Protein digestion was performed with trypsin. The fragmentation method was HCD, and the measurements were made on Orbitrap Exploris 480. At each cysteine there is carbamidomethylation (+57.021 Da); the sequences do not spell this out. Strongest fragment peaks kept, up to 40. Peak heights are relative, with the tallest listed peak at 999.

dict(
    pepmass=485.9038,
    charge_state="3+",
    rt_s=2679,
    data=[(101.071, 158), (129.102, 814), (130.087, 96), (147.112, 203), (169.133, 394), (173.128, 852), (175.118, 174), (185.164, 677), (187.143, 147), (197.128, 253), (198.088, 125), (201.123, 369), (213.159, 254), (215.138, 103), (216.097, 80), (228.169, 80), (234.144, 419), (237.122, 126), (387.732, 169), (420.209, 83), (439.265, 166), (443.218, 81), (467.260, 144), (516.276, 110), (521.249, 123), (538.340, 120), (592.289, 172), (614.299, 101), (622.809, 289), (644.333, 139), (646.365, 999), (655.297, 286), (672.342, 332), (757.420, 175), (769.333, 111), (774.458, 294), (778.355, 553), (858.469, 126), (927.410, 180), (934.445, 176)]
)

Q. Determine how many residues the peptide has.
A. It has 13 residues.

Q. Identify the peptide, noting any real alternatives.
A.
#1 TVLSQSANPDHMR (0.99)

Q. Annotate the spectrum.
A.
173.128 → a(2)
201.123 → b(2)
655.297 → y(5)
927.410 → y(8)
175.118 → y(1)
101.071 → immonium Q
769.333 → y(6)
443.218 → y(3)